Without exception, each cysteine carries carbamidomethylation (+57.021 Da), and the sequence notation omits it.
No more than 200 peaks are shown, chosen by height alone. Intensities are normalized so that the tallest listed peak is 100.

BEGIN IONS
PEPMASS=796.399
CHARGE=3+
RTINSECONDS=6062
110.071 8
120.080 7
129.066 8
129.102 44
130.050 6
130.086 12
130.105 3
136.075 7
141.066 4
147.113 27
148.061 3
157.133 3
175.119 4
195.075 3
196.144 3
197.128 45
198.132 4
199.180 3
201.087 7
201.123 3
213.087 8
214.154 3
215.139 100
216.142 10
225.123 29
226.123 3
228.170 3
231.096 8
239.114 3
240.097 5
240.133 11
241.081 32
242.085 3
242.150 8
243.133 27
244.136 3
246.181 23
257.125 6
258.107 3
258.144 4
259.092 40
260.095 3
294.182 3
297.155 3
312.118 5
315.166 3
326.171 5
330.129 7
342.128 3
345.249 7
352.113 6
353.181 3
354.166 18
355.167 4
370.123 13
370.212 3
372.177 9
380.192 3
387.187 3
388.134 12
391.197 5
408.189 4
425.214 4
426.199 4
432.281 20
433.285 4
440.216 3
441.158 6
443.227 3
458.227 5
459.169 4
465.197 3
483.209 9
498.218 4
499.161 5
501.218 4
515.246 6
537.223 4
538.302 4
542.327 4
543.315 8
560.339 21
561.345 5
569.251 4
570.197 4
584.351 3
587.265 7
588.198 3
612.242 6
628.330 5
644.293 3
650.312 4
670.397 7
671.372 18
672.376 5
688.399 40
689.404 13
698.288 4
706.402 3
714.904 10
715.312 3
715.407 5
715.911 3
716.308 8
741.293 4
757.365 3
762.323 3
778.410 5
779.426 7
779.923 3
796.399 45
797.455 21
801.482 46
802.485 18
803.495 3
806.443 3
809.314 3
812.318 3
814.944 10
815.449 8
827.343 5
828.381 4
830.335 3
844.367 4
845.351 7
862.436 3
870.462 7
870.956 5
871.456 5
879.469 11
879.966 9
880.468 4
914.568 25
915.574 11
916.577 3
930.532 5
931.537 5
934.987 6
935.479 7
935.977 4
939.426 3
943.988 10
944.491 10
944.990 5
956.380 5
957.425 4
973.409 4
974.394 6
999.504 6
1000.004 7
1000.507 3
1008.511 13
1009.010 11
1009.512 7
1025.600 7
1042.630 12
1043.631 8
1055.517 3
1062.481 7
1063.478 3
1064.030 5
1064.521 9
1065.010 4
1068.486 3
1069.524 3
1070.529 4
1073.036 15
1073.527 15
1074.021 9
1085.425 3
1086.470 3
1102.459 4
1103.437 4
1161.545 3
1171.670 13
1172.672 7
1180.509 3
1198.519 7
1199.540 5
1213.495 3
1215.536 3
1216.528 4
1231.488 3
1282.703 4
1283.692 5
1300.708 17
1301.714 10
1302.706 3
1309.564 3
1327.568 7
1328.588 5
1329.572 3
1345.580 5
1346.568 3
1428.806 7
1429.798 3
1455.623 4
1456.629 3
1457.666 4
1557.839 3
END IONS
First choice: ELEEEEAEKEEQLLQQSVVK
Reliability: 99%
Modifications: none | Theoretical neutral mass: 2386.1751 Da | Intensity explained: 70% | Cleavages seen: 18 of 19 | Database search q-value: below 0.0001 | Taxon: Mus musculus | Neutral mass: 2386.175 Da | Order not shown by the fragments: E1-L2
Peak annotations:
129.10 y1-18
130.09 y1-17
130.11 y1-18 M+1
147.11 y1
201.09 EA internal
214.15 QL-28 internal
215.14 a2
216.14 a2 M+1
225.12 b2-18
228.17 y2-18
231.10 EE-28 internal
240.10 EQ-18 internal
240.13 EK-18 internal
241.08 EE-18 internal
242.09 EE-18 internal M+1
242.15 QL internal
243.13 b2
244.14 b2 M+1
246.18 y2
257.13 QQ internal
258.11 EQ internal
258.14 EK internal
259.09 EE internal
260.10 EE internal M+1
297.16 QSV-18 internal
312.12 EEA-18 internal
315.17 QSV internal
330.13 EEA internal
345.25 y3
354.17 b3-18
355.17 b3-18 M+1
370.12 EEE-18 internal
372.18 b3
387.19 EKE internal
388.13 EEE internal
432.28 y4
433.29 y4 M+1
443.23 QQSV internal
458.23 EAEK internal
459.17 EEEA internal
483.21 b4-18
501.22 b4
515.25 KEEQ internal
542.33 y5-18
543.32 y5-17
560.34 y5
561.35 y5 M+1
671.37 y6-17
672.38 y6-17 M+1
688.40 y6
689.40 y6 M+1
714.90 y12(2+)
715.41 y12(2+) M+1
715.91 y12(2+) M+2
741.29 b6-18
779.43 y13(2+)
779.92 y13(2+) M+1
796.40 p(3+)
801.48 y7
802.49 y7 M+1
803.50 y7 M+2
814.94 y14(2+)
815.45 y14(2+) M+1
830.34 b7
870.46 y15-18(2+)
870.96 y15-18(2+) M+1
871.46 y15-18(2+) M+2
879.47 y15(2+)
879.97 y15(2+) M+1
880.47 y15(2+) M+2
914.57 y8
915.57 y8 M+1
916.58 y8 M+2
934.99 y16-18(2+)
943.99 y16(2+)
944.49 y16(2+) M+1
944.99 y16(2+) M+2
999.50 y17-18(2+)
1000.00 y17-18(2+) M+1
1000.51 y17-18(2+) M+2
1008.51 y17(2+)
1009.01 y17(2+) M+1
1009.51 y17(2+) M+2
1025.60 y9-17
1042.63 y9
1043.63 y9 M+1
1064.03 y18-18(2+)
1064.52 y18-17(2+)
1073.04 y18(2+)
1171.67 y10
1172.67 y10 M+1
1198.52 b10-18
1216.53 b10
1282.70 y11-18
1283.69 y11-17
1300.71 y11
1301.71 y11 M+1
1302.71 y11 M+2
1428.81 y12
1429.80 y12 M+1
1455.62 b12-18
1456.63 b12-18 M+1
1557.84 y13

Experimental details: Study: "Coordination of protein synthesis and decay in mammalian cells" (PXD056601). The sample material stems from Mus musculus. For digestion, trypsin was used. Fragment spectra were generated by HCD and measured on Orbitrap Exploris 480.